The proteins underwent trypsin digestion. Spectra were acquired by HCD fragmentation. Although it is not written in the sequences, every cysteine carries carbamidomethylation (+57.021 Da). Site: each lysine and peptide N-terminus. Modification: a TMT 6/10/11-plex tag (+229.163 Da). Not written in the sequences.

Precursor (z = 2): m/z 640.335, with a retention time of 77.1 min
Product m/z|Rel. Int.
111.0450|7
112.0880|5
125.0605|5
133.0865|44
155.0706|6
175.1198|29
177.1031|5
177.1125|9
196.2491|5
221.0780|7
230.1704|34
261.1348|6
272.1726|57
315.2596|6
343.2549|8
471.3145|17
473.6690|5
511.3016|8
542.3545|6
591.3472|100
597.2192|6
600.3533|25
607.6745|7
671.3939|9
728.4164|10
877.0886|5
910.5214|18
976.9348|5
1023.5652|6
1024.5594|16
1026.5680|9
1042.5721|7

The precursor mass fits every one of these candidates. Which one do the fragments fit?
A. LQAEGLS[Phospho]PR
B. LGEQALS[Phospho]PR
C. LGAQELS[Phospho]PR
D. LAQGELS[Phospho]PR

A fits best.

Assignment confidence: 99%
Peaks accounted for:
mz,ion
175.1198,y1 +R
272.1726,y2 +P
343.2549,b1 +L
471.3145,b2 +Q
542.3545,b3 +A
671.3939,b4 +E
728.4164,b5 +G
511.3016,y5-H3PO4
910.5214,b7-H3PO4
315.2596,a1
591.3472,p-H3PO4++
112.0880,imm. R-NH3
230.1704,tag ion